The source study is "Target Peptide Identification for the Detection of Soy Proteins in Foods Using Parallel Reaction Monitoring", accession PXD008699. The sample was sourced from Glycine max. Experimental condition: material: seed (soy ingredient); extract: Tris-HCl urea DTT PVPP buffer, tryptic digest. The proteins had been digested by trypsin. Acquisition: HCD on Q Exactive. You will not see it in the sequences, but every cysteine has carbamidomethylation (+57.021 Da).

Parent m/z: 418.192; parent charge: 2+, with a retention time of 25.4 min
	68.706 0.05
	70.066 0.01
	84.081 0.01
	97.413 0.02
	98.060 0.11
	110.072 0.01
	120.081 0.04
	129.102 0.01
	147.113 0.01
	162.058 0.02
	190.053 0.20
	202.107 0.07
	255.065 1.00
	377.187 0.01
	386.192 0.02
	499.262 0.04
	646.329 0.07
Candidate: (ac)-M(ox)FSAGHK (very strong, 99%)
Modifications: acetylation on the N-terminus and oxidation on M1; Elemental formula: C36H54N10O11S; Calculated mass: 834.3694 Da; Explained intensity: 26%; Bond coverage: 3 of 6; Order taken from the database: S3-H6
Ion assignments:
	68.706 0.05 (?)
	70.066 0.01 (?)
	84.081 0.01 (immonium K-NH3)
	97.413 0.02 (?)
	98.060 0.11 (?)
	110.072 0.01 (immonium H)
	120.081 0.04 (immonium F)
	129.102 0.01 (y1-H2O)
	147.113 0.01 (y1)
	162.058 0.02 (a1)
	190.053 0.20 (b1)
	202.107 0.07 (?)
	255.065 1.00 (?)
	377.187 0.01 (?)
	386.192 0.02 (precursor-CH4SO^2+)
	499.262 0.04 (y5)
	646.329 0.07 (y6)